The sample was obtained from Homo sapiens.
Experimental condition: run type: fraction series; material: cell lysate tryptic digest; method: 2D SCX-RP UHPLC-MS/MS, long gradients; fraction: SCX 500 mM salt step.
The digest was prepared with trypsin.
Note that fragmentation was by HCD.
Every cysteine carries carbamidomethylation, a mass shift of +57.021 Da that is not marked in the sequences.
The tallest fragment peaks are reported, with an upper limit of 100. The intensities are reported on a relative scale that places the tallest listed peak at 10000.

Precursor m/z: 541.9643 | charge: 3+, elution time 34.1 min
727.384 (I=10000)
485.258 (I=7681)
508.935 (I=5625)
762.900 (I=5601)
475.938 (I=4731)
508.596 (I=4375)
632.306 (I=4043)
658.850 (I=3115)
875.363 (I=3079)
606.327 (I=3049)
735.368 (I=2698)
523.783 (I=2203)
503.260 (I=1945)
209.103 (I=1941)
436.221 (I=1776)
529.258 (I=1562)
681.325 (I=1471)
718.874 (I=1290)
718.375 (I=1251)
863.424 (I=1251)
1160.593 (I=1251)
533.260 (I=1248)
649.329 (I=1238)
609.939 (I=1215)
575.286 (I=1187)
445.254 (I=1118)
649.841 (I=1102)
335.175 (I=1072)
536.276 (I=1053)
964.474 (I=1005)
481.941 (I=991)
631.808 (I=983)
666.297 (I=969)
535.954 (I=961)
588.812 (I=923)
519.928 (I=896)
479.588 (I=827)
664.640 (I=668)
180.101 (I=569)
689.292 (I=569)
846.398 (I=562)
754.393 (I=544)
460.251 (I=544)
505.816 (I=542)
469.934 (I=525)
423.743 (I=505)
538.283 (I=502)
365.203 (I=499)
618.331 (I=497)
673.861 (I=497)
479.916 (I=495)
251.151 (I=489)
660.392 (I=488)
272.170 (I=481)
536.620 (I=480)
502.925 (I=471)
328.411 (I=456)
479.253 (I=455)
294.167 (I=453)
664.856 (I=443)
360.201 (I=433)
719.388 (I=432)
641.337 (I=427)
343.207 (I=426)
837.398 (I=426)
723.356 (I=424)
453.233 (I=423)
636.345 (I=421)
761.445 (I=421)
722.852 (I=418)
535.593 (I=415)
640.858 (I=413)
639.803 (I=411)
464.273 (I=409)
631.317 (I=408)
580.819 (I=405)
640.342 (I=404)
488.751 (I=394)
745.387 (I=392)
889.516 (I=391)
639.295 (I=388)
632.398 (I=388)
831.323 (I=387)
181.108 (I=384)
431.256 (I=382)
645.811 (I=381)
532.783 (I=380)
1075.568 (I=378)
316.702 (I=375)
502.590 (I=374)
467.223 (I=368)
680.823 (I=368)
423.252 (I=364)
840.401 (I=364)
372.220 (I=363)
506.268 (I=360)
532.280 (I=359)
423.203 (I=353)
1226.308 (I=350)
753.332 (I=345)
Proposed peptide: VAHRPVTQQ(deam)GLTGMK
Reliability: 0.99
Molecular formula: C69H118N22O21S
Error: +9.1 ppm
Share of listed intensity explained: 50%
Protein match: Intraflagellar transport protein 74 homolog (IFT74, Q96LB3)
Organism: Homo sapiens
Order taken from the database: M14-K15
Ions assigned: {"y3": 335.175, "int(AHR)": 365.203, "b7-H2O++": 372.220, "y4": 436.221, "b8++": 445.254, "b4": 464.273, "y13+++": 485.258, "y14+++": 508.935, "y10++": 532.280, "y10++ iso1": 532.783, "prec-H2O+++": 535.954, "prec-NH3+++": 536.276, "b10++": 538.283, "y6": 606.327, "a6": 632.398, "b12-H2O++": 636.345, "y12-H2O++": 649.841, "y12++": 658.850, "b6": 660.392, "b13-H2O++": 664.856, "b13++": 673.861, "y13-H2O++": 718.375, "y13-NH3++": 718.874, "y13++": 727.384, "y7": 735.368, "y14-NH3++": 754.393, "b7": 761.445, "y14++": 762.900, "y8-NH3": 846.398, "y8": 863.424, "y9": 964.474, "b10": 1075.568, "y11": 1160.593}